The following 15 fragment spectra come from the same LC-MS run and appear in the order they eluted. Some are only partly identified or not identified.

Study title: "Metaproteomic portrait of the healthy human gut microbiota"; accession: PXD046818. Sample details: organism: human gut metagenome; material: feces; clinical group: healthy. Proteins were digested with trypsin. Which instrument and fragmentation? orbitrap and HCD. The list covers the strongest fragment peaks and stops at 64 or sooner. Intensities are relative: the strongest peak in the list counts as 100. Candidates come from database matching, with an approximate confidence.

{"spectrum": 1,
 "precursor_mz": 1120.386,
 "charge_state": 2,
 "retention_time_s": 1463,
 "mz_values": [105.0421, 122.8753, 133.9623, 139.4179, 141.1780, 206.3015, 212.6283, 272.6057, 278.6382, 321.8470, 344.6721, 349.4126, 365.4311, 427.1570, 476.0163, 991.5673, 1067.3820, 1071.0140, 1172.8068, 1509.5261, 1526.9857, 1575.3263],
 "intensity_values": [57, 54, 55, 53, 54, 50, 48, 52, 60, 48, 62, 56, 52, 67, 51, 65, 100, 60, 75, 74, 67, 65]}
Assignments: nothing assigned
Proposed sequence: unidentified

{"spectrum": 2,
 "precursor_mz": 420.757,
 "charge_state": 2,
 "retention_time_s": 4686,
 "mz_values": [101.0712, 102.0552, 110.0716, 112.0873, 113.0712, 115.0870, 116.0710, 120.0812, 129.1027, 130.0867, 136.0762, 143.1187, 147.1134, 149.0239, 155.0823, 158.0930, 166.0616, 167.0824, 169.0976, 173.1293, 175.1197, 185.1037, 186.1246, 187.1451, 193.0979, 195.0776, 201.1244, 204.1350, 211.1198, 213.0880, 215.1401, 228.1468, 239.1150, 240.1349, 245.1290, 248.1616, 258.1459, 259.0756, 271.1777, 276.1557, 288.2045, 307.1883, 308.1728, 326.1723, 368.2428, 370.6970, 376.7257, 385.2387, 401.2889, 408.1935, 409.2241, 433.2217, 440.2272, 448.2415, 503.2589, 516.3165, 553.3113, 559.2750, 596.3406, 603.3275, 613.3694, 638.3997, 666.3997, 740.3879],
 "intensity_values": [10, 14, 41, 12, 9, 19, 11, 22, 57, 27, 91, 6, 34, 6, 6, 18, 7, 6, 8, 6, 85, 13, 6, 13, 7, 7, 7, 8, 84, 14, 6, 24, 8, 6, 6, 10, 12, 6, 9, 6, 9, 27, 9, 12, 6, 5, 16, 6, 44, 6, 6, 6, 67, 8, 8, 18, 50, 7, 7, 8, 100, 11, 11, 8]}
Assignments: 175.1197 (y1); 288.2045 (y2); 401.2889 (y3); 516.3165 (y4); 613.3694 (y5); 307.1883 (y5²⁺); 385.2387 (y6²⁺); 228.1468 (b2); 440.2272 (b4); 553.3113 (b5); 666.3997 (b6); 158.0930 (y1-NH3); 271.1777 (y2-NH3); 596.3406 (y5-NH3); 376.7257 (y6-NH3²⁺); 211.1198 (b2-NH3); 308.1728 (b3-NH3); 638.3997 (a6); 213.0880 (int. PD); 326.1723 (int. PDL); 112.0873 (imm R-NH3)
Proposed sequence: ARPDLLR
Assignment confidence: 95%
Lower-ranked matches: none found
Modified residues: none

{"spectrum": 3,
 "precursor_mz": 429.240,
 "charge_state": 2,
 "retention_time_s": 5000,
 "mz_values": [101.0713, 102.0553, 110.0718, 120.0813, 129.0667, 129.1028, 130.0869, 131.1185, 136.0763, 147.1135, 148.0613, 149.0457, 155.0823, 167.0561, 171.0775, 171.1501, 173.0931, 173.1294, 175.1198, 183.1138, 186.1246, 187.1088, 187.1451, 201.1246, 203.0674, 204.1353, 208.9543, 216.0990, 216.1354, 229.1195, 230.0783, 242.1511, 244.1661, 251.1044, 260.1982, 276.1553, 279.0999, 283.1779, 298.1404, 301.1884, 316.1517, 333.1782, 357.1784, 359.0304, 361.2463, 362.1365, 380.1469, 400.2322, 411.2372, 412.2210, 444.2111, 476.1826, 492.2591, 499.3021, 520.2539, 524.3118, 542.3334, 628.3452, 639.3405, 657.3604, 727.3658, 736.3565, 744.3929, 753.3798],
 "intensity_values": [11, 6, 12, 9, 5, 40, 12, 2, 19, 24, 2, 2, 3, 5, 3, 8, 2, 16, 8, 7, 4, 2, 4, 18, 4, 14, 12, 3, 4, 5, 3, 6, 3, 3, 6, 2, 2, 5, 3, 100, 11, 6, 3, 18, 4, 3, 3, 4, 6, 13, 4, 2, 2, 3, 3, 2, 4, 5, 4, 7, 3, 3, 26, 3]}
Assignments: 147.1135 (y1); 204.1353 (y2); 301.1884 (y3); 542.3334 (y5); 657.3604 (y6); 744.3929 (y7); 201.1246 (b2); 316.1517 (b3); 129.1028 (y1-H2O); 130.0869 (y1-NH3); 186.1246 (y2-H2O); 187.1088 (y2-NH3); 283.1779 (y3-H2O); 411.2372 (y4-H2O); 412.2210 (y4-NH3); 727.3658 (y7-NH3); 183.1138 (b2-H2O); 298.1404 (b3-H2O); 173.1294 (a2); 155.0823 (int. PG); 203.0674 (int. SD); 229.1195 (int. DL); 242.1511 (int. LQ); 357.1784 (int. DLQ); 444.2111 (int. SDLQ); 101.0713 (imm Q)
Proposed sequence: ISDLQPGK
Assignment confidence: 95%
Lower-ranked matches: none found
Modified residues: none

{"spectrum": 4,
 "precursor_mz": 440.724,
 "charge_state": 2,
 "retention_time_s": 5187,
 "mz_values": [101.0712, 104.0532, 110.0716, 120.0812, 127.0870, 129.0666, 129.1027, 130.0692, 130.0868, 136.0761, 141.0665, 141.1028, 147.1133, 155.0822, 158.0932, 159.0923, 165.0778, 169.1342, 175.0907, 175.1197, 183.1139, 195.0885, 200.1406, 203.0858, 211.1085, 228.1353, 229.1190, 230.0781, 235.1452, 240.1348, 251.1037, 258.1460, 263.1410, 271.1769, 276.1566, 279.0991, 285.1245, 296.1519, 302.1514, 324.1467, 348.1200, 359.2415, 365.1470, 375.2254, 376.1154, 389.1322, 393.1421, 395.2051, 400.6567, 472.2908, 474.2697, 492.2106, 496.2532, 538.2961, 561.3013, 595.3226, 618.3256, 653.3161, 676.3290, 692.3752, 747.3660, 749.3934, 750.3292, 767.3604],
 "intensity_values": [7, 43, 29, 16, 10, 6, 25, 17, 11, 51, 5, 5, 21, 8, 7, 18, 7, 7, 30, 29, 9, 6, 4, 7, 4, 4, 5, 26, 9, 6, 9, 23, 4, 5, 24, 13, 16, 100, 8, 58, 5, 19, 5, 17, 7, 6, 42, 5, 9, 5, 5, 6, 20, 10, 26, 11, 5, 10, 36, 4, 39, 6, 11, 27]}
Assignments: 147.1133 (y1); 276.1566 (y2); 375.2254 (y3); 653.3161 (y5); 767.3604 (y6); 228.1353 (b2); 129.1027 (y1-H2O); 130.0868 (y1-NH3); 258.1460 (y2-H2O); 750.3292 (y6-NH3); 211.1085 (b2-NH3); 200.1406 (a2); 393.1421 (int. NDY); 492.2106 (int. NDYV); 136.0761 (imm Y)
Proposed sequence: INDYVEK
Assignment confidence: 95%
Lower-ranked matches: none found
Modified residues: none
Probable second peptide in the scan: MADSDALR, charge 2, m/z 439.71; its peaks: 175.1197 (y1); 203.0858 (b2); 359.2415 (y3); 474.2697 (y4); 561.3013 (y5); 676.3290 (y6); 747.3660 (y7)

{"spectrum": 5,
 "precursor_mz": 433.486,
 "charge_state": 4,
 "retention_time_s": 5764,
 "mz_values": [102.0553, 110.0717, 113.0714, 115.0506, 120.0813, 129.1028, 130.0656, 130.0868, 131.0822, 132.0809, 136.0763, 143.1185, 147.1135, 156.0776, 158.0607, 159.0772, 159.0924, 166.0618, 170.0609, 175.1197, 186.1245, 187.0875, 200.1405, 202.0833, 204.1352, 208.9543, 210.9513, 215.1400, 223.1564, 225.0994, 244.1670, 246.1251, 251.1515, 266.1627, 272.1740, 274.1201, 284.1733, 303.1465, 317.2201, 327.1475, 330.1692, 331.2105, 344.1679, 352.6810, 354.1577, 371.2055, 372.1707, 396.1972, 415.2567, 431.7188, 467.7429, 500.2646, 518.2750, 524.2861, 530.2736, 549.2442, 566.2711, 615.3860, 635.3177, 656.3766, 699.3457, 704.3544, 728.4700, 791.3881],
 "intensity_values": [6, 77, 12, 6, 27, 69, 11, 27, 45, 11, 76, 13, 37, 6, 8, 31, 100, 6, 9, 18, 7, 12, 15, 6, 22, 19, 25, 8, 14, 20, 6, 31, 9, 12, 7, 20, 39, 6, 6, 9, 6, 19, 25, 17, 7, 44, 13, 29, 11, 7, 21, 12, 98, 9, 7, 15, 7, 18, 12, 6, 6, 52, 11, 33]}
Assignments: nothing assigned
Proposed sequence: none found

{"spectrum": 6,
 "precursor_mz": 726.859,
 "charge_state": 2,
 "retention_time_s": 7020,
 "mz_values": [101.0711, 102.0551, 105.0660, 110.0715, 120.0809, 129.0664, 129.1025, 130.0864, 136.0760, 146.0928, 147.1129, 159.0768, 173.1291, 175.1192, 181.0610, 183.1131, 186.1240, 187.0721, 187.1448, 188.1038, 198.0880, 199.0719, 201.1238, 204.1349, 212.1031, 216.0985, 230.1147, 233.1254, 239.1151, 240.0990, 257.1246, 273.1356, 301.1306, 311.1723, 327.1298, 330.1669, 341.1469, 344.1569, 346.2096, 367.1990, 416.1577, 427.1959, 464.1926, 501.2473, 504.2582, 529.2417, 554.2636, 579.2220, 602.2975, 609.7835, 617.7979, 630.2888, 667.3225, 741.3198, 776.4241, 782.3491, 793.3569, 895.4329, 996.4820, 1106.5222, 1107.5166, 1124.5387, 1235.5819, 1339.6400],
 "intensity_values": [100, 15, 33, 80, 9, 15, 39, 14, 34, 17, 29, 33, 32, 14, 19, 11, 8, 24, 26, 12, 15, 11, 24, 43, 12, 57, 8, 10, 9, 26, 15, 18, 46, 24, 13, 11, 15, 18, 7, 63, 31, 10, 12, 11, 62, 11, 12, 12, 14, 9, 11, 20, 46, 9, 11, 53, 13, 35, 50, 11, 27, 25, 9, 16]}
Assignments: nothing assigned
Proposed sequence: unknown

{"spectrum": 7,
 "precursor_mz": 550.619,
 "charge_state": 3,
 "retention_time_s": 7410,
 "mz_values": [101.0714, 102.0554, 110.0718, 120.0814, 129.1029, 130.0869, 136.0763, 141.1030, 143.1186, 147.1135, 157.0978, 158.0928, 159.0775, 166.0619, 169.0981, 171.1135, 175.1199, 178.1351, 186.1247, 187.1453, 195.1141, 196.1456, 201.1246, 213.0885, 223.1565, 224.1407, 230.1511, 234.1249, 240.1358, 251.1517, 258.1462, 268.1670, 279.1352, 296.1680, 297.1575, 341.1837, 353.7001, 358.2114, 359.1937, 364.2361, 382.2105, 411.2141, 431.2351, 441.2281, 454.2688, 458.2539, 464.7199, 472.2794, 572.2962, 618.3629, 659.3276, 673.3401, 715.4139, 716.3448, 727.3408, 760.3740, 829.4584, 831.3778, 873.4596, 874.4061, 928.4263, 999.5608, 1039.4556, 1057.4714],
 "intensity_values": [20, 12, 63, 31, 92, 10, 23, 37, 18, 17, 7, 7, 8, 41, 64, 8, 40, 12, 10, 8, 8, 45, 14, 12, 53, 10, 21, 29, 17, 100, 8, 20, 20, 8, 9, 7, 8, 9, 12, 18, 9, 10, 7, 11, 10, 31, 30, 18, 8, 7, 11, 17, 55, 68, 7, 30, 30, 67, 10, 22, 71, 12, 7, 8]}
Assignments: nothing assigned
Proposed sequence: no confident match

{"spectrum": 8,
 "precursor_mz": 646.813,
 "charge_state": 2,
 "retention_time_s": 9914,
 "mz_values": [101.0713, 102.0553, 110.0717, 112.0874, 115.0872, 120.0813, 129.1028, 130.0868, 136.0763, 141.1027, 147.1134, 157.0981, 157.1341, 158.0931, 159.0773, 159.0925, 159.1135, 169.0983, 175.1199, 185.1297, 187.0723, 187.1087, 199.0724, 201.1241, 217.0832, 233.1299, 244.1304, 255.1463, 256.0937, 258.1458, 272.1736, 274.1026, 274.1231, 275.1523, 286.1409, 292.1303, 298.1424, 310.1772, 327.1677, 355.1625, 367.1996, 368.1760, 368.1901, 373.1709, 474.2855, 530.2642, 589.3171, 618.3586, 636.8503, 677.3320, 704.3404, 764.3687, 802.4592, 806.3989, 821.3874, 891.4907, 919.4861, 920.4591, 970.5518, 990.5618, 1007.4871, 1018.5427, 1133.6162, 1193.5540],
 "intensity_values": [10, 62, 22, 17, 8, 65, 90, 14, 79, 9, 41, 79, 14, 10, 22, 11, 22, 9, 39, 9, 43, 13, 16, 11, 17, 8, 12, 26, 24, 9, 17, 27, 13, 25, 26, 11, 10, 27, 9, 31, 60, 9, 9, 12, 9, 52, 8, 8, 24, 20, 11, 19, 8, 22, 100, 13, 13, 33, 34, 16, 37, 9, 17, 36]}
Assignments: nothing assigned
Proposed sequence: none found
Part of the spectrum fits: RYPAFGNLVPR, charge 2, m/z 645.36; its peaks: 175.1199 (y1); 272.1736 (y2); 802.4592 (y7); 806.3989 (b7); 970.5518 (y9); 1018.5427 (b9); 1133.6162 (y10)

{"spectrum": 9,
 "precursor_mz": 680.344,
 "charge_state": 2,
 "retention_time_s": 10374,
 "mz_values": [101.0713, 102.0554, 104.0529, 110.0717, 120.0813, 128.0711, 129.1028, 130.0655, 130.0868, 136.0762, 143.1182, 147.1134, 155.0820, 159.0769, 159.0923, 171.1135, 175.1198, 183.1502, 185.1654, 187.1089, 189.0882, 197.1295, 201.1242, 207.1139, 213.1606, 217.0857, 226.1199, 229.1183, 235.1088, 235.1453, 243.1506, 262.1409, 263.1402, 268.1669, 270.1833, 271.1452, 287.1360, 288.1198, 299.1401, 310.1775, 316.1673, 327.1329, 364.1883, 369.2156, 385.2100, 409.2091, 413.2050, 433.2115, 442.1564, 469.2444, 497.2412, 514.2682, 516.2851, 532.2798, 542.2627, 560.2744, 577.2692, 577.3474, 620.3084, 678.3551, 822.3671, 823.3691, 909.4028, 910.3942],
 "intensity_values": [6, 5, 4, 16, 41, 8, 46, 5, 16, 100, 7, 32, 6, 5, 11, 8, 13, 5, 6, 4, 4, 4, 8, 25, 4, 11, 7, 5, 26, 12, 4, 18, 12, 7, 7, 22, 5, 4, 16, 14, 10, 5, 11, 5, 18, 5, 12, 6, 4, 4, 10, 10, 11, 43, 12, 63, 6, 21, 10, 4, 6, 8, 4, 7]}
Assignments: nothing assigned
Proposed sequence: not identified

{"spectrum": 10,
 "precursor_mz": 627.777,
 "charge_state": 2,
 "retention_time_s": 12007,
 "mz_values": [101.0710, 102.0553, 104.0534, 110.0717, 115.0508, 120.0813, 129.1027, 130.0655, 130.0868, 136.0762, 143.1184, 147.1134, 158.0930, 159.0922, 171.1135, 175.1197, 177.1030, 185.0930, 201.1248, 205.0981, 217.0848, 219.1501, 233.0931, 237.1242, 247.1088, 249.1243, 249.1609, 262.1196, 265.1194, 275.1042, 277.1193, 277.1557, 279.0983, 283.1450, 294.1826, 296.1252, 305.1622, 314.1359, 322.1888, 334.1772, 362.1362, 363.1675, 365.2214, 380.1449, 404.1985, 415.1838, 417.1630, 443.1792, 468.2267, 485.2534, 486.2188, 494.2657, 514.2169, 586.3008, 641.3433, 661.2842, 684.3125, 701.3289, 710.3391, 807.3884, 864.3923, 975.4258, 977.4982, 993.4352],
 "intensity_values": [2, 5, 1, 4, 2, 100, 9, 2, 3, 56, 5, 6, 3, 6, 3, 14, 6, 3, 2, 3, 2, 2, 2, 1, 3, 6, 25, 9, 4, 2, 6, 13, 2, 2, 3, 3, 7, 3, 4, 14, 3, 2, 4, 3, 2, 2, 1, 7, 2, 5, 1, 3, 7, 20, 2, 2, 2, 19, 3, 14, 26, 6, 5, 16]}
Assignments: nothing assigned
Proposed sequence: not identified
Part of the spectrum fits: YLGLPSEEAFK, charge 2, m/z 627.33; its peaks: 147.1134 (y1); 277.1557 (b2); 294.1826 (y2); 334.1772 (b3); 365.2214 (y3); 710.3391 (y6); 807.3884 (y7); 977.4982 (y9)

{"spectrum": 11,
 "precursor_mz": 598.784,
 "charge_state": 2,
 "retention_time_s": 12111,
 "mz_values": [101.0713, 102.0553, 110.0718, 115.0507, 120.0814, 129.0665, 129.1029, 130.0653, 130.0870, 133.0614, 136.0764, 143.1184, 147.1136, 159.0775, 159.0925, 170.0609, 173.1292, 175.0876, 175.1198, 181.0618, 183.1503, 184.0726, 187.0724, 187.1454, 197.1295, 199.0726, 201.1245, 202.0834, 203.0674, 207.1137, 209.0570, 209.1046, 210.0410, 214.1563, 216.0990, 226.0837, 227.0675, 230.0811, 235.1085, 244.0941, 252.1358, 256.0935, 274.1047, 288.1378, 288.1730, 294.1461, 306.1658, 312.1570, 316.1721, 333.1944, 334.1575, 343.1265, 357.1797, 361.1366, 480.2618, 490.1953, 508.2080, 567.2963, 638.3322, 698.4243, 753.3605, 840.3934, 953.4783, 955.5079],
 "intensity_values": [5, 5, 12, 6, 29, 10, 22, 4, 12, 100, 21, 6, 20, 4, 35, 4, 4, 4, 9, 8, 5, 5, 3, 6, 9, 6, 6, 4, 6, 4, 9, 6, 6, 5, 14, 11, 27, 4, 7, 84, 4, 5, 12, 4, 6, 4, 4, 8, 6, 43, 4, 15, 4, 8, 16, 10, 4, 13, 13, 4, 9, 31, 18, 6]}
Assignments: nothing assigned
Proposed sequence: no confident match

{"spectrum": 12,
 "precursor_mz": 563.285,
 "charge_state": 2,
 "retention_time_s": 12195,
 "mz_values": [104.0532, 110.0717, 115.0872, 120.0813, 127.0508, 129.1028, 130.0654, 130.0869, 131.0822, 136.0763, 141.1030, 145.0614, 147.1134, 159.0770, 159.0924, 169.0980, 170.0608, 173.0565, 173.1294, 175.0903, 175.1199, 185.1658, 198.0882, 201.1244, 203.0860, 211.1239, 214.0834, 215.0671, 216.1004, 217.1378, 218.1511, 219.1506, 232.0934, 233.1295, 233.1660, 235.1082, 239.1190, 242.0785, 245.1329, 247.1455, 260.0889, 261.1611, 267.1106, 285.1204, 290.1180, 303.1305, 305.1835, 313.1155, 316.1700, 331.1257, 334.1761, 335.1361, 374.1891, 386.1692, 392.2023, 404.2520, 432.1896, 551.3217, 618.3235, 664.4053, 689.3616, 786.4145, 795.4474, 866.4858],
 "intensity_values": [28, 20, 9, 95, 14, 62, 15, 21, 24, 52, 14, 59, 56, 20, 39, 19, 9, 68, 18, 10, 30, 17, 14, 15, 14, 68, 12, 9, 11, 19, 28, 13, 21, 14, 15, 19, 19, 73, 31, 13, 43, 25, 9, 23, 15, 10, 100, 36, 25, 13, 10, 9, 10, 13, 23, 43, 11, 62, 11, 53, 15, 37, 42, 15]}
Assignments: nothing assigned
Proposed sequence: none found

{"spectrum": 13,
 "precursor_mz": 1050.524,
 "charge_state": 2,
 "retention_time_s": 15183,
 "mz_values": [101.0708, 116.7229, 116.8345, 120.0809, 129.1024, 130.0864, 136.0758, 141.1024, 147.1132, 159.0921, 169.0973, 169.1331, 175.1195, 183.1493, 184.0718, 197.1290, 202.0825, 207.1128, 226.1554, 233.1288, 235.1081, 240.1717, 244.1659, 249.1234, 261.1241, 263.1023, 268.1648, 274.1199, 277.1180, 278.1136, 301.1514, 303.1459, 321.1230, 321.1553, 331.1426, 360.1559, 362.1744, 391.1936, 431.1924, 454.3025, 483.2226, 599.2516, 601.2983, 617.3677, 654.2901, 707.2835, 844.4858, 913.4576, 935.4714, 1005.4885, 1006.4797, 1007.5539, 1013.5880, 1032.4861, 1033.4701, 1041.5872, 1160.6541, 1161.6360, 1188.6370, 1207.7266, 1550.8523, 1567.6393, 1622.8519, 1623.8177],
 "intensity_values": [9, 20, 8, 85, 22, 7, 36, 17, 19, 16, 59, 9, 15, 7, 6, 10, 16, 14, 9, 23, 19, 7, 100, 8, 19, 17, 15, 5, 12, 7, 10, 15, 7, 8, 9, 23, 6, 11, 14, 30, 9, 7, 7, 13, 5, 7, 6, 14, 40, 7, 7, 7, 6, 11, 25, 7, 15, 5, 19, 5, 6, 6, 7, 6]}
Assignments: nothing assigned
Proposed sequence: no peptide assigned

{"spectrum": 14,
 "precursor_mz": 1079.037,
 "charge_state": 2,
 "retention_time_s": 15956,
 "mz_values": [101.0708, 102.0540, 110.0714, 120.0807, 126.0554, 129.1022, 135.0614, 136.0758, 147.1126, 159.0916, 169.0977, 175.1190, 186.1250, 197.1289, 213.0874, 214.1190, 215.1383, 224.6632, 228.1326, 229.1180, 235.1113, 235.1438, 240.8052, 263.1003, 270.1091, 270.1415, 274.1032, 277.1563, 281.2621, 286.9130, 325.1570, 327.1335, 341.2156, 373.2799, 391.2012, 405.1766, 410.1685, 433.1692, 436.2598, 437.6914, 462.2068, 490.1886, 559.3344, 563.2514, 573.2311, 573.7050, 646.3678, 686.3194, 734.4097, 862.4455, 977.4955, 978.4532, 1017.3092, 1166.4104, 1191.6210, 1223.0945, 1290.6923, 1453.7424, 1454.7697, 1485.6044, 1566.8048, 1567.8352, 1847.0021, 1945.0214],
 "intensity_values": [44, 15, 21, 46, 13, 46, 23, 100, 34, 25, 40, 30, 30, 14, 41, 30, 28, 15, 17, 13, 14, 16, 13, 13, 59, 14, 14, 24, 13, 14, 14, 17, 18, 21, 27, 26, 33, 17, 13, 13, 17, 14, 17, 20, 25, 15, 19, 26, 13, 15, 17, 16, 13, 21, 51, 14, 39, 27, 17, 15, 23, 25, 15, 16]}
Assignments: 147.1126 (y1); 373.2799 (y3); 559.3344 (y5); 646.3678 (y6); 862.4455 (y8); 977.4955 (y9); 1191.6210 (y11); 1290.6923 (y12); 1453.7424 (y13); 1566.8048 (y14); 129.1022 (y1-H2O); 410.1685 (b5-H2O); 573.2311 (b6-H2O); 686.3194 (b7-H2O); 228.1326 (a3); 270.1091 (int. GPD); 274.1032 (int. SGE); 433.1692 (int. PDGY); 102.0540 (imm E); 136.0758 (imm Y)
Proposed sequence: TGPDGYLYVLTDESSGELLK
Assignment confidence: 99%
Lower-ranked matches: none found
Modified residues: none

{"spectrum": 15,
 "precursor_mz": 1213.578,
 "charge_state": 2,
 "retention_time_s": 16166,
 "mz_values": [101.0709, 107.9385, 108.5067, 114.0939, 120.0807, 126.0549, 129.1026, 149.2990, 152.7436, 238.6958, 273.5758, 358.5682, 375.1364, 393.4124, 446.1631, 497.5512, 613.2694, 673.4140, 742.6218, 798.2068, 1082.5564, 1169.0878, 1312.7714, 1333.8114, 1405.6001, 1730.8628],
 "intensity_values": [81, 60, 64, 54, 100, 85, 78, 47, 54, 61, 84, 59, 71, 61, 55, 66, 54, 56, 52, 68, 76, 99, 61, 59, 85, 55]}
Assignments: nothing assigned
Proposed sequence: no reliable match